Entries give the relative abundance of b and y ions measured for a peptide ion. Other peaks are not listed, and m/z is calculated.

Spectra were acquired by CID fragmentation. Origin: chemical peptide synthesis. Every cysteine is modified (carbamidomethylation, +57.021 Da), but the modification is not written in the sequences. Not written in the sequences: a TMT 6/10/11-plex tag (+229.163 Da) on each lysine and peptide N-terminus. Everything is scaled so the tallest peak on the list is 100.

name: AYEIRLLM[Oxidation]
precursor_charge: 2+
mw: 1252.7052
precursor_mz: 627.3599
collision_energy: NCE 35
    ProductMz  Relative [%]         label
     279.1373             3            y2
     301.2073            10            b1
     392.2214             2            y3
     431.7528            29          b5++
     464.2707             6            b2
     477.2599             1          y7++
     488.2949            18          b6++
     544.8369           100          b7++
     548.3225             3            y4
     593.3132            93            b3
     661.4066            61            y5
     706.3973             7            b4
     790.4492             5            y6
     862.4984             3            b5
     953.5125            13            y7
    1088.6665             5            b7

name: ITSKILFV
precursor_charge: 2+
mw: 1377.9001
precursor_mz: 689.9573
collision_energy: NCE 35
    ProductMz  Relative [%]         label
     343.2543             7            b1
     444.3019             4            b2
     444.7996            20          b4++
     501.3416            36          b5++
     531.3340             2            b3
     557.8837           100          b6++
     631.4178            75          b7++
     848.5807             2            y5
     935.6127             4            y6
    1001.6760             1            b5
    1036.6604            18            y7
    1114.7600             1            b6

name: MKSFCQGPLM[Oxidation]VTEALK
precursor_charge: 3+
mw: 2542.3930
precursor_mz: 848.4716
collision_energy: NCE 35
    ProductMz  Relative [%]         label
     376.2757            35            y1
     489.3598            26            y2
     556.8035             9          b5++
     560.3969            39            y3
     620.8328            22          b6++
     649.3435            43          b7++
     652.3783             4         y10++
     689.4395            30            y4
     697.8699            13          b8++
     718.4686             4            b2
     754.4119           100          b9++
     790.4872            78            y5
     796.4229            83         y12++
     805.5006             9            b3
     877.4638            43         b11++
     889.5556            43            y6
     927.9877            22         b12++
     952.5690             9            b4
     992.5090            26         b13++
    1028.0275            35         b14++
    1036.5909            13            y7
    1084.5696            22         b15++
    1112.5997             4            b5
    1240.6582            17            b6
    1246.7278             4            y9
    1297.6797            17            b7